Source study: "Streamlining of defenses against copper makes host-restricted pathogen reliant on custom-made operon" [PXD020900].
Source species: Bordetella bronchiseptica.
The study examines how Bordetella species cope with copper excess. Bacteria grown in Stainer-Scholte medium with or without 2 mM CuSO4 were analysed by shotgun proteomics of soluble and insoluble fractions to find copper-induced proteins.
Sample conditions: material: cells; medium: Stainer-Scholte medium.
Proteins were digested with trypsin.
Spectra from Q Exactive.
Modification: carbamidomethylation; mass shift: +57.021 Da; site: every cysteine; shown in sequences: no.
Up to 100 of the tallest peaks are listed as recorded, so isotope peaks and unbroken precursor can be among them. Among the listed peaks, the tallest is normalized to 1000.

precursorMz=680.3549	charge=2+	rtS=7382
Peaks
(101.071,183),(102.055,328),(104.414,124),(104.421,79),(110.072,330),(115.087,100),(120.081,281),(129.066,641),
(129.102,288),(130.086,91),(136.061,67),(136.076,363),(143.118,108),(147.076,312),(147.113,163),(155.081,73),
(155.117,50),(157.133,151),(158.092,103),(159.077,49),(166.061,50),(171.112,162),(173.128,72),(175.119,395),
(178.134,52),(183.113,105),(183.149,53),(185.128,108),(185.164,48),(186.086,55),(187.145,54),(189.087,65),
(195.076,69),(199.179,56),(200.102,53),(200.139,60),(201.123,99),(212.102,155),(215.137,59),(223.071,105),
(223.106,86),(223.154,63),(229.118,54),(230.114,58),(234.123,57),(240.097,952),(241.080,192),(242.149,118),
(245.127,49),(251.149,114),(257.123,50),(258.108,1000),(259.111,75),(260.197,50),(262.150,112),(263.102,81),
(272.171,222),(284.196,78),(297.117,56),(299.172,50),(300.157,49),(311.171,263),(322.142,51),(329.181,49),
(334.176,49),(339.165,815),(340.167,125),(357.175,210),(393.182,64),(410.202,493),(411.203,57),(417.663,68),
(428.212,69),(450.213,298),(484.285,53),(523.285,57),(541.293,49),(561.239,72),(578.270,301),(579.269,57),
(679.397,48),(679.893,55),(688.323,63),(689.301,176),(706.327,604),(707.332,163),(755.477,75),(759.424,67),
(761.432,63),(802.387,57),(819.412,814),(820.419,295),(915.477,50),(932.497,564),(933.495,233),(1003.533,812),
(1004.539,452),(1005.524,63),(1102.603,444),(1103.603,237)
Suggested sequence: EQVALLQQGMSR - almost certain, 99%
Mods: none
Explained intensity: 67%
Bond coverage: 9 of 11
From protein: Outer membrane protein assembly factor BamE (bamE, A0ABR4RLU6)
Protein's organism: Bordetella bronchiseptica
Observed mass: 1358.695 Da
Annotated peaks: [(175.119, "y1"), (262.150, "y2"), (450.213, "y4"), (578.270, "y5"), (706.327, "y6"), (819.412, "y7"), (932.497, "y8"), (1003.533, "y9"), (1102.603, "y10"), (258.108, "b2"), (357.175, "b3"), (428.212, "b4"), (541.293, "b5"), (158.092, "y1-NH3"), (245.127, "y2-NH3"), (561.239, "y5-NH3"), (688.323, "y6-H2O"), (689.301, "y6-NH3"), (802.387, "y7-NH3"), (915.477, "y8-NH3"), (240.097, "b2-H2O"), (241.080, "b2-NH3"), (339.165, "b3-H2O"), (410.202, "b4-H2O"), (523.285, "b5-H2O"), (102.055, "a1"), (230.114, "a2"), (329.181, "a3"), (143.118, "int. VA-CO"), (157.133, "int. AL-CO"), (171.112, "int. VA"), (185.128, "int. AL"), (186.086, "int. QG"), (242.149, "int. LQ"), (257.123, "int. QQ"), (284.196, "int. VAL"), (299.172, "int. QVA"), (101.071, "immonium Q"), (259.111, "b2 isotope"), (340.167, "b3-H2O isotope"), (411.203, "b4-H2O isotope"), (579.269, "y5 isotope"), (707.332, "y6 isotope"), (820.419, "y7 isotope"), (933.495, "y8 isotope"), (1004.539, "y9 isotope"), (1103.603, "y10 isotope")]